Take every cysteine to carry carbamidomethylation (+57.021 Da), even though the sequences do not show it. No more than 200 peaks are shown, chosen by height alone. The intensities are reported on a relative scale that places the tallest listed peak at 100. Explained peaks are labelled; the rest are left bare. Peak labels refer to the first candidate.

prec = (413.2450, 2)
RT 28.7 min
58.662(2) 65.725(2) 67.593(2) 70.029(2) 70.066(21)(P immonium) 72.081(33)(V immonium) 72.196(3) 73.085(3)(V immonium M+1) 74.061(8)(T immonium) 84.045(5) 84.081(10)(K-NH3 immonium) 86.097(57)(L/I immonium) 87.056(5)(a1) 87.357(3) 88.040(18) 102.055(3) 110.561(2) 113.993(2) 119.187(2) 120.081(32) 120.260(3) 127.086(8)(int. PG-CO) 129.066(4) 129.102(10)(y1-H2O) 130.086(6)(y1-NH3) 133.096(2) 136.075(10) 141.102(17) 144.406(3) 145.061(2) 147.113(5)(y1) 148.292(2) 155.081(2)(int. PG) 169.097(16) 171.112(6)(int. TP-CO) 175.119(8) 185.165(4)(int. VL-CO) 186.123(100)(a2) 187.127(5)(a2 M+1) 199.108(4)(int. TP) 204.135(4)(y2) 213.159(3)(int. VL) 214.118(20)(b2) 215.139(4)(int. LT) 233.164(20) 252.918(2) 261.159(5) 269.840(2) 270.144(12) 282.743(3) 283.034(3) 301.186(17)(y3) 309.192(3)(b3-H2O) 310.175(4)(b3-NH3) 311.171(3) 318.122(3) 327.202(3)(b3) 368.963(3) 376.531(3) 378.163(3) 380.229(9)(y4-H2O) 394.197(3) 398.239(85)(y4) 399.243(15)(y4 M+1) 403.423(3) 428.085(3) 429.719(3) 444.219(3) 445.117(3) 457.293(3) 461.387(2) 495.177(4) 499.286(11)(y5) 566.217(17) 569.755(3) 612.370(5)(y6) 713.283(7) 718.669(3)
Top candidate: NVLTPPGK, confident
PTMs: none | Calculated mass: 824.4756 Da | Error: -0.2 ppm | Cleavages seen: 6 of 7 | From protein: Mitochondrial carnitine/acylcarnitine carrier protein (SLC25A20, A0A671YU53) | Measured neutral mass: 824.475 Da

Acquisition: Organism of origin: Sparus aurata. Recorded for this sample: material: liver; trial: net handling; time: 45 days. Protease for the digest: trypsin. Run on Q Exactive.